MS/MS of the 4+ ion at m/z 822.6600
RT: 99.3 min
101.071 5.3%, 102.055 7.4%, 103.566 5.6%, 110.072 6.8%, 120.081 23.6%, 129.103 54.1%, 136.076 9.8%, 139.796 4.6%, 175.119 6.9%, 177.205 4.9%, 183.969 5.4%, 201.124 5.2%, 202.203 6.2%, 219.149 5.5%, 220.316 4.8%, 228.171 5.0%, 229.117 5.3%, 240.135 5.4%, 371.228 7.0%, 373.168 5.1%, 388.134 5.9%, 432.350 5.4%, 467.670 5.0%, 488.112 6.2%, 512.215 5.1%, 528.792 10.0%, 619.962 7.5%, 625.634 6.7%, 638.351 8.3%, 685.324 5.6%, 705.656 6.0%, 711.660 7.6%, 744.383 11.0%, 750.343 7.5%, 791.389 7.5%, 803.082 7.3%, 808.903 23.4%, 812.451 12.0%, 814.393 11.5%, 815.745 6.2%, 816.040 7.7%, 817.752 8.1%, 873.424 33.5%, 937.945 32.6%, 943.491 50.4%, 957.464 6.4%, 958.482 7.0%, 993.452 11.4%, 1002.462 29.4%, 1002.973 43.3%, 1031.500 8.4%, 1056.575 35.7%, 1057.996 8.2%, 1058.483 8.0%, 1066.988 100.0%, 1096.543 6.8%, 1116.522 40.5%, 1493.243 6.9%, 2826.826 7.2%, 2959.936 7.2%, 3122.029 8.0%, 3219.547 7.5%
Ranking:
#1 KVIQVDEMIVEEEEEEENERKNLQTAR	90%
Modified residues: none; Formula: C136H227N39O53S; Theoretical neutral mass: 3286.5987 Da; Cleavages seen: 11 of 26; Protein match: Borealin (CDCA8, Q53HL2); Location: 115-141; Neutral mass: 3286.611 Da
What each peak is:
101.071 5.3% (immonium Q), 102.055 7.4% (immonium E), 103.566 5.6% (?), 110.072 6.8% (?), 120.081 23.6% (?), 129.103 54.1% (?), 136.076 9.8% (?), 139.796 4.6% (?), 175.119 6.9% (y1), 177.205 4.9% (?), 183.969 5.4% (?), 201.124 5.2% (internal VE-CO), 202.203 6.2% (?), 219.149 5.5% (?), 220.316 4.8% (?), 228.171 5.0% (b2), 229.117 5.3% (internal VE), 240.135 5.4% (?), 371.228 7.0% (?), 373.168 5.1% (?), 388.134 5.9% (internal EEE), 432.350 5.4% (?), 467.670 5.0% (?), 488.112 6.2% (?), 512.215 5.1% (?), 528.792 10.0% (b9^2), 619.962 7.5% (?), 625.634 6.7% (y15^3), 638.351 8.3% (?), 685.324 5.6% (?), 705.656 6.0% (?), 711.660 7.6% (y17^3), 744.383 11.0% (y12^2), 750.343 7.5% (?), 791.389 7.5% (?), 803.082 7.3% (?), 808.903 23.4% (y13^2), 812.451 12.0% (b7), 814.393 11.5% (?), 815.745 6.2% (?), 816.040 7.7% (?), 817.752 8.1% (?), 873.424 33.5% (y14^2), 937.945 32.6% (y15^2), 943.491 50.4% (b8), 957.464 6.4% (?), 958.482 7.0% (?), 993.452 11.4% (y16-H2O^2), 1002.462 29.4% (y16^2), 1002.973 43.3% (?), 1031.500 8.4% (?), 1056.575 35.7% (b9), 1057.996 8.2% (?), 1058.483 8.0% (y17-NH3^2), 1066.988 100.0% (y17^2), 1096.543 6.8% (parent^3), 1116.522 40.5% (y18^2), 1493.243 6.9% (?), 2826.826 7.2% (?), 2959.936 7.2% (?), 3122.029 8.0% (?), 3219.547 7.5% (?)

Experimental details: The sample was prepared from Homo sapiens. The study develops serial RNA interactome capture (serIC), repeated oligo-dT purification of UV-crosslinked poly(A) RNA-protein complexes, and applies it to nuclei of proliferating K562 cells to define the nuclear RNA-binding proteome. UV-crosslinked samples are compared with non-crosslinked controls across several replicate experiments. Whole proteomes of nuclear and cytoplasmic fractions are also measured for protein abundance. Experimental condition: strain: K562; material: nuclear fraction; extract: total protein; method: nanoLC-MS/MS Q Exactive Plus, data-dependent. Digested with trypsin. Fragmentation was done with HCD.